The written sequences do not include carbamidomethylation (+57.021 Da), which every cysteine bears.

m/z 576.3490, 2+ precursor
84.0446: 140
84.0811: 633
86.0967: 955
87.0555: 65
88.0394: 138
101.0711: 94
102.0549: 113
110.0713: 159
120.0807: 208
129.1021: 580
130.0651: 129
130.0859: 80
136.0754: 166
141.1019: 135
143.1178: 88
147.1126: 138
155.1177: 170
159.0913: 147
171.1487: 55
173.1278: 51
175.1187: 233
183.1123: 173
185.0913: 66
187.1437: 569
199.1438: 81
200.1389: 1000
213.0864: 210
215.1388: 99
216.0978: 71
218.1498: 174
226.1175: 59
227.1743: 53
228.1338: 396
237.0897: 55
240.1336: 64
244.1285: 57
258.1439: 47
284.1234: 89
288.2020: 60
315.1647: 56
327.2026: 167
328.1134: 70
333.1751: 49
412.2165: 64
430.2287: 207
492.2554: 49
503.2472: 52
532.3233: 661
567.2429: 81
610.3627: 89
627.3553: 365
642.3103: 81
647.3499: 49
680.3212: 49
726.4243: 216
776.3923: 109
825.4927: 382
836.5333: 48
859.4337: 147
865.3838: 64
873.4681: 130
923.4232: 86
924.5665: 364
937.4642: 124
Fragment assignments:
  84.0446 immonium Q-NH3
  86.0967 immonium L/I
  87.0555 a1
  101.0711 immonium Q
  175.1187 y1
  200.1389 a2
  228.1338 b2
  327.2026 b3
  627.3553 y5
  726.4243 y6
  825.4927 y7
  924.5665 y8
Top candidate: NIVVVPNIQR - 99%
Modified residues: none
Calculated mass: 1150.6822 Da
Precursor error: +1.0 ppm
Matched intensity: 38%
Cleavages seen: 5 of 9
Observed mass: 1150.683 Da
Order not fixed by the main ion series: N1-I2, P6-Q9

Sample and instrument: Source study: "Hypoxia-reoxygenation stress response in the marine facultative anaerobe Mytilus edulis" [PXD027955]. Sample species: Mytilus edulis. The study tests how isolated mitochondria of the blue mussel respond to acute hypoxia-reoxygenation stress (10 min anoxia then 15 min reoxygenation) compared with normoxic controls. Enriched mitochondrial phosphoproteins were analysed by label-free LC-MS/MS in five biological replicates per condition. Enzymatic digestion was performed using trypsin. Instrument for these spectra: Q Exactive.